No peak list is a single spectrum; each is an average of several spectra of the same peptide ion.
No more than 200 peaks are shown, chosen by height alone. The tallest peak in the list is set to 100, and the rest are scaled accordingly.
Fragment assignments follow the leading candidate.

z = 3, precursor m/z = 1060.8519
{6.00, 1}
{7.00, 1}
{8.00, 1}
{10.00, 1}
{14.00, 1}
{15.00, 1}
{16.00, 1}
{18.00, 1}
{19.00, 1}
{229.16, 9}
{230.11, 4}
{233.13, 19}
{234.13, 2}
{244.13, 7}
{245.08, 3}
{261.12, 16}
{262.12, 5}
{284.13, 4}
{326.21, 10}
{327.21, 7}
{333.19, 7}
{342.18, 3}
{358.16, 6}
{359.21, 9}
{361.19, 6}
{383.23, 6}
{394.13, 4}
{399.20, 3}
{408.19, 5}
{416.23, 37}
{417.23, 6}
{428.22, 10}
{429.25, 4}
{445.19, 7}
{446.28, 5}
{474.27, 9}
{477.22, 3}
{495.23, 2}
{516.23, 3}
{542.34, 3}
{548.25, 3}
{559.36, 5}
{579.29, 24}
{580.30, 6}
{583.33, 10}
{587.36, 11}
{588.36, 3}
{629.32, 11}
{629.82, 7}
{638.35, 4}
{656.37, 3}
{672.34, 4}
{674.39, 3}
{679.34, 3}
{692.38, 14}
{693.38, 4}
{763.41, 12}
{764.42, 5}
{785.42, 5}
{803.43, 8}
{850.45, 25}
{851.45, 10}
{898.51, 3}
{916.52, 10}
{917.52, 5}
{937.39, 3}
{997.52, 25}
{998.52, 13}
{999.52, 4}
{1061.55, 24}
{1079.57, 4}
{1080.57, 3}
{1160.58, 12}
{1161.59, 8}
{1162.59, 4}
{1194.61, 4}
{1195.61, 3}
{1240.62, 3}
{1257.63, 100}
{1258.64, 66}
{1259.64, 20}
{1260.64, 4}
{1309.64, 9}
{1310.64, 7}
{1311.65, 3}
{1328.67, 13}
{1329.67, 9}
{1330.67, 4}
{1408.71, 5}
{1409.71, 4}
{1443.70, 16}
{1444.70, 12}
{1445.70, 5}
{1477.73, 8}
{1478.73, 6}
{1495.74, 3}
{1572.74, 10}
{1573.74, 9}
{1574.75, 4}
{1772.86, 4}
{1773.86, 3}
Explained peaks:
  359.21 y3 +PSR
  416.23 y4 +G
  579.29 y5 +Y
  692.38 y6 +L
  763.41 y7 +A
  850.45 y8 +S
  997.52 y9 +F
  1160.58 y10 +Y
  1257.63 y11 +P
  629.32 y11 2+
  1328.67 y12 +A
  1443.70 y13 +D
  1572.74 y14 +E
  1772.86 y16 +SL
  262.12 b3 +FGG
  361.19 b4 +V
  474.27 b5 +L
  587.36 b6 +L
  674.39 b7 +S
  803.43 b8 +E
  916.52 b9 +I
  1079.57 b10 +Y
  1194.61 b11 +D
  1309.64 b12 +D
  1408.71 b13 +V
  1495.74 b14 +S
  342.18 y3-NH3
  399.20 y4-NH3
  656.37 b7-H2O
  785.42 b8-H2O
  898.51 b9-H2O
  1477.73 b14-H2O
  333.19 a4
  446.28 a5
  559.36 a6
  233.13 internal PY-CO
  245.08 internal ED
  261.12 internal PY
  284.13 internal DAP
  327.21 internal GGVL
  358.16 internal LED
  394.13 internal YDD
  408.19 internal PYF
  445.19 internal SLED
  495.23 internal PYFS
  679.34 internal PYFSAL
  234.13 internal PY-CO iso1
  417.23 y4 iso1
  580.30 y5 iso1
  588.36 b6 iso1
  629.82 y11 2+ iso1
  693.38 y6 iso1
  764.42 y7 iso1
  851.45 y8 iso1
  917.52 b9 iso1
  998.52 y9 iso1
  999.52 y9 iso2
  1080.57 b10 iso1
  1161.59 y10 iso1
  1162.59 y10 iso2
  1195.61 b11 iso1
  1258.64 y11 iso1
  1259.64 y11 iso2
  1260.64 y11 iso3
  1310.64 b12 iso1
  1311.65 b12 iso2
  1329.67 y12 iso1
  1330.67 y12 iso2
  1409.71 b13 iso1
  1444.70 y13 iso1
  1445.70 y13 iso2
  1478.73 b14-H2O iso1
  1573.74 y14 iso1
  1574.75 y14 iso2
  1773.86 y16 iso1
Leading candidate: FGGVLLSEIYDDVSLEDAPYFSALYGPSR [confident]
Modified residues: none
Molecular formula: C147H214N32O47
Calculated mass: 3179.5339 Da
Intensity explained: 87%
Bonds covered: 24 of 28
Protein match: Chromosome partition protein MukB (mukB, P22523)
Protein positions: 681-709
Taxon: Escherichia coli
Order not shown by the fragments: F1-G3, P27-R29

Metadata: The origin of the sample is Escherichia coli. Fragmented by HCD.